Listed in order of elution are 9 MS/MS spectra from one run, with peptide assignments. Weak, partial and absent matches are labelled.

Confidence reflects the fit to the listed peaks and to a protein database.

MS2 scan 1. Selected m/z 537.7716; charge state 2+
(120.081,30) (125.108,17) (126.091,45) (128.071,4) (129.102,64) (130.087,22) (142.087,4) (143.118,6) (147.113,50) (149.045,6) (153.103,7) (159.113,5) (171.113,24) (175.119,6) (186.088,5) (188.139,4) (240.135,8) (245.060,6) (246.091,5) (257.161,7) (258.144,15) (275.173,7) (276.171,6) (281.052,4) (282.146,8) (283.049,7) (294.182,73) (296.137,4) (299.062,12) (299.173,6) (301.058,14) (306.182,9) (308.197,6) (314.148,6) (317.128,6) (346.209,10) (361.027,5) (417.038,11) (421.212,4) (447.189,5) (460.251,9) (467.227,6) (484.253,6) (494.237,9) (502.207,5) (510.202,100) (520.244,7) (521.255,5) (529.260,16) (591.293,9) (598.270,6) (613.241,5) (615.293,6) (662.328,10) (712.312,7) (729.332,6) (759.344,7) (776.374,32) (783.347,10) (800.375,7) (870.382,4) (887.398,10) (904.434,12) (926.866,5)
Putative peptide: (+42.01)-KQNAMNAQK (confidence 0.90)
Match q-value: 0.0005 | Order not shown by the fragments: none
Peak labels:
  129.102 y1-H2O
  130.087 y1-NH3
  143.118 a1
  147.113 y1
  171.113 b1
  257.161 y2-H2O
  258.144 y2-NH3
  275.173 y2
  282.146 b2-NH3
  299.173 b2
  314.148 int. QNA
  317.128 int. NAM
  346.209 y3
  460.251 y4
  467.227 b4-NH3
  484.253 b4
  529.260 p-NH3(2+)
  591.293 y5
  598.270 b5-NH3
  615.293 b5
  662.328 y6
  712.312 b6-NH3
  729.332 b6
  759.344 y7-NH3
  776.374 y7
  783.347 b7-NH3
  800.375 b7
  887.398 y8-NH3
  904.434 y8

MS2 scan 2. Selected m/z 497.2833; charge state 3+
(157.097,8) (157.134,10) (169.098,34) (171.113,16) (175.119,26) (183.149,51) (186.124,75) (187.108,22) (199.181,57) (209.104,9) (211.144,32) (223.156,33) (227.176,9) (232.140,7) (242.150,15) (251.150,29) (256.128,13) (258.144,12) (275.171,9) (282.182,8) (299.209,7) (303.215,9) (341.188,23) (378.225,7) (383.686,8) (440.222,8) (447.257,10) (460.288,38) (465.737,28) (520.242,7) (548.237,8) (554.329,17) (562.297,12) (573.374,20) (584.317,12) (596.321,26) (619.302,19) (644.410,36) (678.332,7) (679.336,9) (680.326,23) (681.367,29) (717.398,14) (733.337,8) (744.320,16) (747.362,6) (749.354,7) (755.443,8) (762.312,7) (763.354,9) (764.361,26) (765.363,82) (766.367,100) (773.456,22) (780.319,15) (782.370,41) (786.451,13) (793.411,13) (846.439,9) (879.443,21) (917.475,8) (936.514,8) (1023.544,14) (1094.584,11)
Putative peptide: LGKPASYEAIK(+57.02)QK (confidence 0.90)
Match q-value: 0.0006 | Order not shown by the fragments: L1-G2, Q12-K13
Peak labels:
  171.113 b2
  256.128 int. PAS
  258.144 y2-NH3
  275.171 y2
  282.182 b3-NH3
  299.209 b3
  378.225 y6-H2O(2+)
  460.288 y3
  548.237 int. PASYE
  554.329 b6
  573.374 y4
  596.321 y10(2+)
  644.410 y5
  717.398 b7
  755.443 y6-H2O
  773.456 y6
  846.439 b8
  917.475 b9
  936.514 y7
  1023.544 y8
  1094.584 y9

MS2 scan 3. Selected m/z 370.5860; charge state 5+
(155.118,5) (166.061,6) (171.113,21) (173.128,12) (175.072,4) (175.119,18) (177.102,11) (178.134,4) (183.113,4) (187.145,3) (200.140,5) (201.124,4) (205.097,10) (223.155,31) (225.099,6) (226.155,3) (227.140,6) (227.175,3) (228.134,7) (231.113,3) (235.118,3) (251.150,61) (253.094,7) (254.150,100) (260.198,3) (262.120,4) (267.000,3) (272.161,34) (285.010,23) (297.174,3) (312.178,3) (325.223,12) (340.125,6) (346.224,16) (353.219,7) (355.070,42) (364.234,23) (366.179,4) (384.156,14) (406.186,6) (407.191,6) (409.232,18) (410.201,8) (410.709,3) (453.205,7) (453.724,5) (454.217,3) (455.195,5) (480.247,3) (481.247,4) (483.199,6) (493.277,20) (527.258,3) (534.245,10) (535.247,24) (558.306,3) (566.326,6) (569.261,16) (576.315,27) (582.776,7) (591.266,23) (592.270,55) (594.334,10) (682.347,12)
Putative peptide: TIHDSLQFSHLC(+57.02)PHR picked at isotope +1 (confidence 0.90)
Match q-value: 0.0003 | Order not shown by the fragments: T1-Q7
Peak labels:
  175.119 y1
  187.145 a2
  312.178 y2
  409.232 y3
  410.201 y6(2+)
  453.724 y7(2+)
  527.258 y8(2+)
  569.261 y4
  582.776 y9-NH3(2+)
  682.347 y5

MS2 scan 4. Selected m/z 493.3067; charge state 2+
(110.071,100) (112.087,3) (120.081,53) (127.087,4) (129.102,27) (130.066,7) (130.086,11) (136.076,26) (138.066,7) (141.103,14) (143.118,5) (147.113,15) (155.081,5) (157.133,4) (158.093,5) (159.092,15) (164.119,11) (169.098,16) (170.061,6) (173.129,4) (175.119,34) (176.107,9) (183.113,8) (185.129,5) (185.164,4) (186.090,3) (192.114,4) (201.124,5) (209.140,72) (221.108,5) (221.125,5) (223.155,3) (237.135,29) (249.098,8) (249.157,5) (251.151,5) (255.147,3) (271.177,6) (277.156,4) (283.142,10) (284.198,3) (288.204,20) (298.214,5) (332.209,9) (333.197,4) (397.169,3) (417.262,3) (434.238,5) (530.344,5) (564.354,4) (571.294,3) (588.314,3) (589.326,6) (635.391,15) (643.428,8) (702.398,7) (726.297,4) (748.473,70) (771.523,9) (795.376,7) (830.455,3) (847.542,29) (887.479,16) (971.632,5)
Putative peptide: HVLALYLR picked at isotope +1 (confidence 0.99)
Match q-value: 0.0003 | Order not shown by the fragments: L5-Y6
Peak labels:
  110.071 imm. H
  112.087 imm. R-NH3
  136.076 imm. Y
  157.133 int. LA-CO
  158.093 y1-NH3
  175.119 y1
  185.129 int. LA
  209.140 a2
  237.135 b2
  271.177 y2-NH3
  277.156 int. LY
  284.198 int. VLA
  288.204 y2
  298.214 int. LAL
  332.209 b3-H2O
  434.238 y3-NH3
  564.354 y4
  635.391 y5
  748.473 y6
  847.542 y7

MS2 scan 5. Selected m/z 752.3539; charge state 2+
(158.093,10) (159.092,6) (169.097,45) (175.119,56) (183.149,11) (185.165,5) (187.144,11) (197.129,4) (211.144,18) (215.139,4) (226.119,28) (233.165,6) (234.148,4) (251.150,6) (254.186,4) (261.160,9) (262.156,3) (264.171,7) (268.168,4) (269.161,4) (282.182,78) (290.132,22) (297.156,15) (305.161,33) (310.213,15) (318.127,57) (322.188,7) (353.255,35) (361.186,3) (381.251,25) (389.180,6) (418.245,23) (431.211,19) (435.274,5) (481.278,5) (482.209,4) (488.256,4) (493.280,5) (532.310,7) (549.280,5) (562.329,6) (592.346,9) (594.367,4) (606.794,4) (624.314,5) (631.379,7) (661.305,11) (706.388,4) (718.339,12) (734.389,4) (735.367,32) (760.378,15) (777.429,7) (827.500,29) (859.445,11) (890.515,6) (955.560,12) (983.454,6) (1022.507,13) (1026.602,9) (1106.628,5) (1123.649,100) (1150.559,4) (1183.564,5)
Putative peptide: C(+39.99)IPQYVVGHYER (confidence 0.40)
Peak labels:
  158.093 y1-NH3
  175.119 y1
  482.209 b4
  624.314 y10(2+)
  661.305 y5
  760.378 y6
  859.445 y7
  1022.507 y8
  1150.559 y9

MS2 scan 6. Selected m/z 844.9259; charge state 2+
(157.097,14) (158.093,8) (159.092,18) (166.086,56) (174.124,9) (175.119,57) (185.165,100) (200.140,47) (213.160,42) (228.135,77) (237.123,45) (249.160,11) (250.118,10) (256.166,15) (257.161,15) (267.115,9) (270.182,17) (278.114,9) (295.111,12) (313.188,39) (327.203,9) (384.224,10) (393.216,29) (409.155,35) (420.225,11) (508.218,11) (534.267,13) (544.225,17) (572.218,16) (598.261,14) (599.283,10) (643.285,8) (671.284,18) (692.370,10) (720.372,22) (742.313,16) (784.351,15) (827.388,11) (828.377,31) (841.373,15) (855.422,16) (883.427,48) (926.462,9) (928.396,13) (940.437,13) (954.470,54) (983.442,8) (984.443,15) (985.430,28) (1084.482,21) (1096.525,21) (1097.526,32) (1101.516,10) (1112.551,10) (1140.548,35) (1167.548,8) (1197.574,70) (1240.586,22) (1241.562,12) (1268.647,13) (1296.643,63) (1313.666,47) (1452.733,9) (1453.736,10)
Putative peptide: VIGSPEHYAWGVK(+27.99)AF (confidence 0.90)
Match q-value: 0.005 | Order not shown by the fragments: V1-I2, S4-H7
Peak labels:
  157.097 int. GV
  159.092 imm. W
  166.086 y1
  185.165 a2
  200.140 int. K(+27.99)A-CO
  213.160 b2
  228.135 int. K(+27.99)A
  237.123 y2
  256.166 int. VK(+27.99)
  270.182 b3
  313.188 int. GVK(+27.99)
  327.203 int. VK(+27.99)A
  384.224 int. GVK(+27.99)A
  393.216 y3
  598.261 int. PEHYA
  599.283 b11(2+)
  692.370 a7
  720.372 b7
  883.427 b8
  954.470 b9
  1112.551 a10
  1140.548 b10
  1197.574 b11
  1268.647 a12
  1296.643 b12
  1452.733 b13
  1453.736 b13 M+1

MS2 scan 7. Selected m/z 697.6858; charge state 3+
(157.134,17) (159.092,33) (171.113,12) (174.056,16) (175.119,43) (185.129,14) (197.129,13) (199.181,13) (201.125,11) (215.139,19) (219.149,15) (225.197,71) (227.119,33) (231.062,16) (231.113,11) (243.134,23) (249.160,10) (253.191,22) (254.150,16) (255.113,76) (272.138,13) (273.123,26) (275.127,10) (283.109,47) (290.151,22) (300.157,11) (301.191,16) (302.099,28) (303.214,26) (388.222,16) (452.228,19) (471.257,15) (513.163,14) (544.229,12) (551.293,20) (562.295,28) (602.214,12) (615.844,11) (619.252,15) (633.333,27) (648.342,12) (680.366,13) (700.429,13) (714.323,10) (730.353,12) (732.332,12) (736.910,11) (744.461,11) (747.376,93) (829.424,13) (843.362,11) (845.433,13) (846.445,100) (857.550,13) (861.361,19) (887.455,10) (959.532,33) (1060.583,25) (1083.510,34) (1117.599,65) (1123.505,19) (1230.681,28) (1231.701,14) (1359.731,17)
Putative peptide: (+43.01)-QFNDALELGTIVNASGDRK (confidence 0.80)
Peak labels:
  157.134 int. AL-CO
  171.113 int. LG
  185.129 int. AL
  197.129 int. TI-H2O
  215.139 int. TI
  243.134 int. LE
  272.138 int. DR
  300.157 int. DAL
  303.214 y2
  562.295 y5
  615.844 y12(2+)
  619.252 b5
  633.333 y6
  680.366 y13(2+)
  714.323 b6-H2O
  730.353 y7-NH3
  732.332 b6
  736.910 y14(2+)
  747.376 y7
  829.424 y8-NH3
  843.362 b7-H2O
  846.445 y8
  959.532 y9
  1060.583 y10
  1117.599 y11
  1230.681 y12
  1359.731 y13

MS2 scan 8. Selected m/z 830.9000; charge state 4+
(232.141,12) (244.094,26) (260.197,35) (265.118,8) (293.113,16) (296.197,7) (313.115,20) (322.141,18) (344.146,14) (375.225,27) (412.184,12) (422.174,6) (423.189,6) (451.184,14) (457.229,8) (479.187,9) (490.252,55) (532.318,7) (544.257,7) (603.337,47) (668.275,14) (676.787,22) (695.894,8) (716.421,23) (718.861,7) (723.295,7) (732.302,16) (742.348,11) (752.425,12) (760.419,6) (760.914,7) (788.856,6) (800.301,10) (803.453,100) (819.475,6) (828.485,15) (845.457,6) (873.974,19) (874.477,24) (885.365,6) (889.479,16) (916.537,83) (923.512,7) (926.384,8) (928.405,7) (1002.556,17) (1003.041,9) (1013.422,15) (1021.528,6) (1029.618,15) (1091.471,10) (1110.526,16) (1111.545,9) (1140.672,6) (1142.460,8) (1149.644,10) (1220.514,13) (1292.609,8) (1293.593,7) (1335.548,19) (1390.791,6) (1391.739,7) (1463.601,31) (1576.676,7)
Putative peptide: DQSVC(+57.02)GSC(+57.02)WSFGTVGAVEGALFLHNGGHLVR picked at isotope +3 (confidence 0.90)
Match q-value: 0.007 | Order not shown by the fragments: D1-Q2, S3-T13, A16-V17, G19-L21, N25-R31
Peak labels:
  244.094 b2
  313.115 b3-H2O
  412.184 b4-H2O
  695.894 y13(2+)
  752.425 y7
  760.419 y14(2+)
  760.914 y14(2+) M+1
  845.457 y16(2+)
  873.974 y17(2+)
  874.477 y17(2+) M+1
  889.479 y8
  923.512 y18(2+)
  1002.556 y9
  1149.644 y10
  1390.791 y13

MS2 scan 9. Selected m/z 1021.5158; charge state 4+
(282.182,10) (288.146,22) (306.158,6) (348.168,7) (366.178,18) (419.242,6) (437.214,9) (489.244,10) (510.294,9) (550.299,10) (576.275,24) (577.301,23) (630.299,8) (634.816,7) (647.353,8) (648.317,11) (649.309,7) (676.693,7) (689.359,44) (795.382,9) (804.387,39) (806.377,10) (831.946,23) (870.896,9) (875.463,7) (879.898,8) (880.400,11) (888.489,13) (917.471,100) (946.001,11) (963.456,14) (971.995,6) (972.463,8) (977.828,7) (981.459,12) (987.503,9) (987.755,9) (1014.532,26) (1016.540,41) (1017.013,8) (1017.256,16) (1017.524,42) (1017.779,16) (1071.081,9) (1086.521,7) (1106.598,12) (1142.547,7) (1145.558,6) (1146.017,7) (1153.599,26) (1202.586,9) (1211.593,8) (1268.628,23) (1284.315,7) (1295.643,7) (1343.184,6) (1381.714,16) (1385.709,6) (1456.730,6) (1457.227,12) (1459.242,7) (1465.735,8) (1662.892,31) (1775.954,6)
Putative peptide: HPALNDFWK(+57.02)FSNDEIALHDLPAIIDHVLDISGQER (confidence 0.90)
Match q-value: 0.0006 | Order not shown by the fragments: H1-A3, N5-D6, S11-E14, P21-I23, G32-R35
Peak labels:
  282.182 int. PAL
  288.146 b3-H2O
  306.158 b3
  366.178 int. LHD
  419.242 b4
  437.214 int. ALHD
  489.244 y4
  510.294 int. PAIID
  576.275 y5
  577.301 y10(2+)
  630.299 b6-H2O
  634.816 y11(2+)
  647.353 int. PAIIDH
  648.317 b6
  676.693 y18(3+)
  689.359 y6
  795.382 b7
  804.387 y7
  806.377 b13-H2O(2+)
  831.946 y15(2+)
  870.896 b14-H2O(2+)
  879.898 b14(2+)
  880.400 b14(2+) M+1
  888.489 y16(2+)
  917.471 y8
  946.001 y17(2+)
  963.456 b8-H2O
  981.459 b8
  1014.532 y18(2+)
  1016.540 y9
  1017.013 p-H2O(4+)
  1017.256 p-NH3(4+)
  1071.081 y19(2+)
  1106.598 y20(2+)
  1153.599 y10
  1268.628 y11
  1295.643 b10-H2O
  1381.714 y12
  1385.709 y25(2+)
  1456.730 b25-H2O(2+)
  1457.227 b25-NH3(2+)
  1459.242 y26(2+)
  1465.735 b25(2+)
  1662.892 y15

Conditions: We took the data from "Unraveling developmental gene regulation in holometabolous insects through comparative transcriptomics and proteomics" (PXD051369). The sample material stems from Bombyx mori. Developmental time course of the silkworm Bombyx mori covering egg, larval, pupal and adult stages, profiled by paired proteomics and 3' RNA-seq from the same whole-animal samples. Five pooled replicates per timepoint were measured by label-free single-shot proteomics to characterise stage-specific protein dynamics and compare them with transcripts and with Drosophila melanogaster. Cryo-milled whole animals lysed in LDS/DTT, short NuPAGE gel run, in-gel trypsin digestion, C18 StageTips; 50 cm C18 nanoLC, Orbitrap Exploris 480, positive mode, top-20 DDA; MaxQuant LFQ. Recorded for this sample: material: whole animal; time: egg, freshly laid (white); stage: egg. Protein cleavage by trypsin. Acquired on Orbitrap Exploris 480 with HCD.